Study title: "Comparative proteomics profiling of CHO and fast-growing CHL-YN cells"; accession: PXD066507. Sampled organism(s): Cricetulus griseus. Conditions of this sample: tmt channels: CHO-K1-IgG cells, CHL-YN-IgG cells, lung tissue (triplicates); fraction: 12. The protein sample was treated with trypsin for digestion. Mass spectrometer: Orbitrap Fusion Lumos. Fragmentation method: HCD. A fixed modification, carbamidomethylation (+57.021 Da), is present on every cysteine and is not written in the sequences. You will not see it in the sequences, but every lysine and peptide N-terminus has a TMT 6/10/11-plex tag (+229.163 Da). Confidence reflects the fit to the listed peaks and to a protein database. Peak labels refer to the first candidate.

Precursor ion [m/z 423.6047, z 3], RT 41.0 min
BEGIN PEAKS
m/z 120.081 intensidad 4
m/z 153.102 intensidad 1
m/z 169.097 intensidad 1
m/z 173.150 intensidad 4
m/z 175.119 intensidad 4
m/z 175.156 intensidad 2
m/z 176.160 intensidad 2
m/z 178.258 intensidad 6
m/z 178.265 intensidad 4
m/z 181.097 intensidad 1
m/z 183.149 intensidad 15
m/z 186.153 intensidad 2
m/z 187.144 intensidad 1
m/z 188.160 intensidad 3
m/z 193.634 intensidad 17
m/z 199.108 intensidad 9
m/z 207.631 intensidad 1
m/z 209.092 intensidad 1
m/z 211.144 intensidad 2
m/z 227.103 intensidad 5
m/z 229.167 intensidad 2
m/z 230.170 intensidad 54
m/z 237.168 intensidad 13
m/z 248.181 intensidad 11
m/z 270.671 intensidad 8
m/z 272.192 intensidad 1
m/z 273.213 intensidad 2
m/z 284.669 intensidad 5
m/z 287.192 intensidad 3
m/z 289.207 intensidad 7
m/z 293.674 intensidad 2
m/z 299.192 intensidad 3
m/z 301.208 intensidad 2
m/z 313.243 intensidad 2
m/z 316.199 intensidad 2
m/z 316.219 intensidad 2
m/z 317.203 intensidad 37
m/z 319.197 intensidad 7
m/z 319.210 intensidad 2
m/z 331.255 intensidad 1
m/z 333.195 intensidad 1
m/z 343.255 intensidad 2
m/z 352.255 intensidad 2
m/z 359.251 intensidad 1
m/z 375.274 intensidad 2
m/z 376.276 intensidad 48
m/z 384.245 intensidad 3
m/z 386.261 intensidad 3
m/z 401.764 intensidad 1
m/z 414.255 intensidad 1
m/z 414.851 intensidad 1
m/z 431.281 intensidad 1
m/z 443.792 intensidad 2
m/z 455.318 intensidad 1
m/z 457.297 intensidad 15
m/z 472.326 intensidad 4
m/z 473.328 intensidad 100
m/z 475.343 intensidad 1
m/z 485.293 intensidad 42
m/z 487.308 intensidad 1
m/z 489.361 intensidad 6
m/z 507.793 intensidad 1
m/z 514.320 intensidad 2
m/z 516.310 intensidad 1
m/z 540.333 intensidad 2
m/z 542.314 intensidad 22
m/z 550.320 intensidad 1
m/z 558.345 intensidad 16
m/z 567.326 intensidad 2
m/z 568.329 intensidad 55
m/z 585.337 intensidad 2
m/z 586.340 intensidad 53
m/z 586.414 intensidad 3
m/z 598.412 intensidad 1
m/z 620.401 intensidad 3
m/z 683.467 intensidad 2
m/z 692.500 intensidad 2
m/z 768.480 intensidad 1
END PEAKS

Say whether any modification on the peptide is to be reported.
Modifications to report: none.

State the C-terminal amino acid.
Residue: lysine (K).

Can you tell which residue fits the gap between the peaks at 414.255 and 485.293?
A difference of 71.038 is observed; it matches alanine (A), residue mass 71.037.

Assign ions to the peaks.
- y1, 376.28
- y2, 473.33
- y2++, 237.17
- y3, 586.41
- y4, 683.47
- b1, 317.20
- b2, 414.26
- b3, 485.29
- b4, 586.34
- y1-NH3, 359.25
- y2-H2O, 455.32
- y5-NH3++, 384.25
- b4-H2O, 568.33
- a1, 289.21
- a2, 386.26
- a3, 457.30
- a4, 558.35
- internal PA, 169.10
- internal TP-H2O, 181.10
- internal PL-CO, 183.15
- internal TP, 199.11
- internal PL, 211.14
- intact tag, 230.17

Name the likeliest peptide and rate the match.
SPATPLPK
Posterior probability: 99%

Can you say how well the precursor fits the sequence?
Compared with the calculated m/z (423.6041), the error amounts to +1.3 ppm.

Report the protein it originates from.
Microtubule-associated protein (I79_011286, G3HKQ7), residues 965 to 972; the same sequence is also encoded elsewhere (other genes: 2).

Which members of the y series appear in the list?
y1, y2, y3 and y4.

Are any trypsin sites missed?
Missed sites: 0.